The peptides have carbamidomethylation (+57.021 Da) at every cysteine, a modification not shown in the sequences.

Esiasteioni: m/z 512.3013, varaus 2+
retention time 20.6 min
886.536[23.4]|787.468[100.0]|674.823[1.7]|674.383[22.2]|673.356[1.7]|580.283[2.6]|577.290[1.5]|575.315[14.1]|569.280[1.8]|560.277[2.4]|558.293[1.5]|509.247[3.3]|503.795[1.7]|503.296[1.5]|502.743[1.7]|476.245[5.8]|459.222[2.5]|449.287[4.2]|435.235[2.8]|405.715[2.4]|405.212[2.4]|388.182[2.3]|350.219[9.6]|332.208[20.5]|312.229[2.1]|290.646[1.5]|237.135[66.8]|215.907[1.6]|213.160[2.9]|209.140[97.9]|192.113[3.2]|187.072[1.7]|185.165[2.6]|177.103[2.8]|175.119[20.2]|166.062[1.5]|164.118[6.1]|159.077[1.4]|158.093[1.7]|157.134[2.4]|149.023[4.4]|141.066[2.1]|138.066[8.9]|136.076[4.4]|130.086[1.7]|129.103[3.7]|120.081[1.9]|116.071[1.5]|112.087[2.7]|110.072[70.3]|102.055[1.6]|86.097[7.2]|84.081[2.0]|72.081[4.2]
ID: HVLVVATER
Estimated confidence: high
Next best: n/a
PTMs: none
Formula: C45H78N14O13
Monoisotopic mass: 1022.5873 Da
Precursor mass error: +0.7 ppm
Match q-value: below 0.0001
Protein match: 3-oxoacyl-[acyl-carrier-protein] synthase III acetylCoA ACP transacylase (fabH, Q0RE13)
Location: 129-137
Observed mass: 1022.588 Da
Peak identities:
175.119	y1
405.212	y3
476.245	y4
575.315	y5
674.383	y6
787.468	y7
886.536	y8
237.135	b2
350.219	b3
449.287	b4
158.093	y1-NH3
388.182	y3-NH3
459.222	y4-NH3
558.293	y5-NH3
332.208	b3-H2O
209.140	a2
503.296	p-H2O++
185.165	internal-VL-CO
213.160	internal-VL
312.229	internal-VLV
72.081	imm V
86.097	imm L/I
102.055	imm E
110.072	imm H
112.087	imm R-NH3
503.795	p-H2O++ isotope

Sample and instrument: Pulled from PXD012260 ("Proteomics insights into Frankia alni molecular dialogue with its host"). The sample is from Frankia alni ACN14a. Experimental condition: strain: ACN14a. The proteins had been digested by trypsin. Measured on Q Exactive.